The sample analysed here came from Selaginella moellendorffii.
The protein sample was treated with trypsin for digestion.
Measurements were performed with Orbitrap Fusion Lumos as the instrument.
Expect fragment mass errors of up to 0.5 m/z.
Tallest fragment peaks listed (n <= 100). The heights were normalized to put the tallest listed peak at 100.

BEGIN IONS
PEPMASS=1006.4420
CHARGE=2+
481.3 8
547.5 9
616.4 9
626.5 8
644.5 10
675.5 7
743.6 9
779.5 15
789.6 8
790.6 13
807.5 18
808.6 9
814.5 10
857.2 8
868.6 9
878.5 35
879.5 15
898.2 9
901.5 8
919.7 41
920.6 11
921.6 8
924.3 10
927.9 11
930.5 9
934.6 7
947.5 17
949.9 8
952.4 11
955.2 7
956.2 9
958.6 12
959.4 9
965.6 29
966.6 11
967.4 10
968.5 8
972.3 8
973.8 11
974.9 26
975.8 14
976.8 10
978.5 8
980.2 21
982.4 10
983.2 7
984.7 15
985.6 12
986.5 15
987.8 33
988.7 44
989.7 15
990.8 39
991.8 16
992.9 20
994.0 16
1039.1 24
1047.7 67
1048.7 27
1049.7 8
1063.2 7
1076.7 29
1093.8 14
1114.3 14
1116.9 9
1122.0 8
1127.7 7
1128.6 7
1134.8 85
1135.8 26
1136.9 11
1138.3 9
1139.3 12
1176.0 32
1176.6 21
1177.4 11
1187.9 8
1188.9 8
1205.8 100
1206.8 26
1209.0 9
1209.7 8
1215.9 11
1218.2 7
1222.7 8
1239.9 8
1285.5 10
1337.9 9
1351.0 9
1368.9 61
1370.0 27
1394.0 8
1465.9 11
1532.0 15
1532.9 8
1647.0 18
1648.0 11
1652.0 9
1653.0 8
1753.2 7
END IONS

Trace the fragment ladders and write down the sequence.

Taking the precursor at m/z 1006.4420 with its charge of 2+, we get a neutral mass of 2010.869 Da.

We read the y series from the C-terminus, starting from water plus a proton (19.018):
y? 547.5: +528.5 = a gap that this step does not resolve
y? 675.5: +128.0 = K/Q
y? 790.6: +115.1 = D
y? 919.7: +129.1 = E
y? 990.8: +71.1 = A
y? 1047.7: +56.9 = G
y? 1134.8: +87.1 = S
y? 1205.8: +71.0 = A
y? 1368.9: +163.1 = Y
y? 1532.0: +163.1 = Y
y? 1647.0: +115.0 = D
Gap between the last y ion and the whole peptide (MH+): 364.9 = a gap that this step does not resolve

Reading the b ions from the N-terminus, with a proton (1.007) as the start:
b? 481.3: +480.3 = a gap that this step does not resolve
b? 644.5: +163.2 = Y
b? 807.5: +163.0 = Y
b? 878.5: +71.0 = A
b? 965.6: +87.1 = S
b? 1093.8: +128.2 = a gap (could be K/Q, or A + G, in either order)
b? 1222.7: +128.9 = E
b? 1465.9: +243.2 = a gap (could be D + K/Q, or E + N, or G + W, or R + S, in either order)
b? 1652.0: +186.1 = W
Step from the last b ion to MH+ less water: 341.9 = a gap (could be R + W, in either order)

Result: [364.9 Da]DYYASGAED(K/Q)W[341.9 Da], incomplete where a mass is shown.

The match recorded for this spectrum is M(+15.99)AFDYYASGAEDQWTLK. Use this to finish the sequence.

364.9: M(+15.99)AF, 365.141 by calculation
341.9: TLK, 342.227 by calculation
Whole peptide: calculated 2010.867 Da, measured 2010.869.

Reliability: almost certain, 99%
Peaks accounted for: 1205.8 [y11], 1134.8 [y10], 1047.7 [y9], 1368.9 [y12], 919.7 [y7], 990.8 [y8], 878.5 [b7], 965.6 [b8], 1370.0 [y12+i], 1048.7 [y9+i], 1206.8 [y11+i], 1135.8 [y10+i], 807.5 [b6], 1647.0 [y14], 947.5 [b8-H2O], 991.8 [y8+i], 1532.0 [y13], 779.5 [a6], 879.5 [b7+i], 1093.8 [b10], 790.6 [y6], 966.6 [b8+i], 1465.9 [b13], 1648.0 [y14+i], 920.6 [y7+i], 644.5 [b5], 547.5 [y4], 808.6 [b6+i], 616.4 [a5], 1652.0 [b14], 481.3 [b4], 1653.0 [b14+i], 1532.9 [y13+i], 789.6 [b6-H2O], 626.5 [b5-H2O], 1222.7 [b11], 675.5 [y5]